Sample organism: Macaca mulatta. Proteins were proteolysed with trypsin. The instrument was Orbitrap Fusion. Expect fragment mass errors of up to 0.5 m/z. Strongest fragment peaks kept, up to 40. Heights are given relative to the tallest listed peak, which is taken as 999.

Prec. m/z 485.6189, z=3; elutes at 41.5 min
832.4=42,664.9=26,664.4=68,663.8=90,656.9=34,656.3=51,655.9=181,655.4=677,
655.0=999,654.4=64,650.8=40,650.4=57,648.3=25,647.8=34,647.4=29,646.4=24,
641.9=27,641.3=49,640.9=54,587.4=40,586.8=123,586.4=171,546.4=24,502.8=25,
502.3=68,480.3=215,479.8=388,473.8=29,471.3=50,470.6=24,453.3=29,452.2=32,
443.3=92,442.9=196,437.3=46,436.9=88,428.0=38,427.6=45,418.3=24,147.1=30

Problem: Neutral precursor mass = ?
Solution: 1453.835 Da; that is (m/z − 1.00728) times 3.

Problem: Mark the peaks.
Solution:
y1	147.1
y4	452.2
b1	418.3
b2	546.4
b3	647.4
b6^2	502.3
b8^2	586.4
b9^2	655.0
b9^3	436.9
p-H2O^3	479.8

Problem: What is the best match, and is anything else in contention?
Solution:
#1 [TMTpro]-LQTSLRPAHQ	0.98